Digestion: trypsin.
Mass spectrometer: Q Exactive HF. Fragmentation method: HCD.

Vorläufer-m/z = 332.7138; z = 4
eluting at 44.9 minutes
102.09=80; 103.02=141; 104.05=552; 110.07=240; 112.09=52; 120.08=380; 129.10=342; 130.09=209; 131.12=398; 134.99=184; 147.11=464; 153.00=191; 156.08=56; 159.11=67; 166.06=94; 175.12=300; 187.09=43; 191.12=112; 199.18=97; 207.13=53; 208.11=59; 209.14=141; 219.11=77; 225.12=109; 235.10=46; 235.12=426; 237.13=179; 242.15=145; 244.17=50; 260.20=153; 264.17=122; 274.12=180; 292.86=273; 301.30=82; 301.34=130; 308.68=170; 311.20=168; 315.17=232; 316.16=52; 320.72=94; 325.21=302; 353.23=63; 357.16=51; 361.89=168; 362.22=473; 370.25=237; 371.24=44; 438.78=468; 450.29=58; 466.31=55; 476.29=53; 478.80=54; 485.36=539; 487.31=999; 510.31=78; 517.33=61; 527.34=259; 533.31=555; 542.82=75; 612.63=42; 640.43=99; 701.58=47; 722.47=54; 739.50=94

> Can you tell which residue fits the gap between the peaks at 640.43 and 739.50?
It works out to 99.07, which fits valine (V) (residue mass 99.07).

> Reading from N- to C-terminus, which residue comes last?
R, that is, arginine.

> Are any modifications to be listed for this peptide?
Negative.

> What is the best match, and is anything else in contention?
ILQPHVIPVRR
Confidence: firm

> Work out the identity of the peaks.
487.31 -> y8^2, 438.78 -> y7^2, 325.21 -> y8^3, 175.12 -> y1, 292.86 -> y7^3, 527.34 -> y4, 110.07 -> imm H, 370.25 -> y6^2, 264.17 -> y4^2, 640.43 -> y5, 199.18 -> a2, 320.72 -> y5^2, 739.50 -> y6, 510.31 -> y4-NH3, 542.82 -> y9-NH3^2, 353.23 -> internal PVR, 466.31 -> internal IPVR, 478.80 -> y8-NH3^2, 722.47 -> y6-NH3, 112.09 -> imm R-NH3